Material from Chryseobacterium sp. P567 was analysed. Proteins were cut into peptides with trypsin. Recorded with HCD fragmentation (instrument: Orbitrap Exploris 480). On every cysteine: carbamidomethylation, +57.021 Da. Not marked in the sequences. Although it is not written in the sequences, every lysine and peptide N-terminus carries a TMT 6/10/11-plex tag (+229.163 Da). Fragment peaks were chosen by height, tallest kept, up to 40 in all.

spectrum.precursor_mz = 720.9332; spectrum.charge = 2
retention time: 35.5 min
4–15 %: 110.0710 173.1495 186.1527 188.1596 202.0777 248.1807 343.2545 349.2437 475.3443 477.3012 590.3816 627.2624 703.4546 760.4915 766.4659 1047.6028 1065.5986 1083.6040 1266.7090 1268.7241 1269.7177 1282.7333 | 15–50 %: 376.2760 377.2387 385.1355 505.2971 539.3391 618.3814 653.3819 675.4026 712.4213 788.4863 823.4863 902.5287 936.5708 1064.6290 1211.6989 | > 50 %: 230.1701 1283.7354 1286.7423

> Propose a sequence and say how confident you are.
FQLGLNYK
Match confidence: almost certain
Alternatives: none in contention

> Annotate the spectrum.
ion	m/z
y1	376.2760
y2	539.3391
y3	653.3819
y4	766.4659
y5	823.4863
y6	936.5708
y7	1064.6290
b1	377.2387
b2	505.2971
b3	618.3814
b4	675.4026
b5	788.4863
b6	902.5287
b7	1065.5986
a1	349.2437
a2	477.3012
a3	590.3816
a5	760.4915
parent-17^2	712.4213
tag ion	230.1701

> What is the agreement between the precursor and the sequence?
Taking 720.9344 as the calculated m/z, the error equals -1.7 ppm.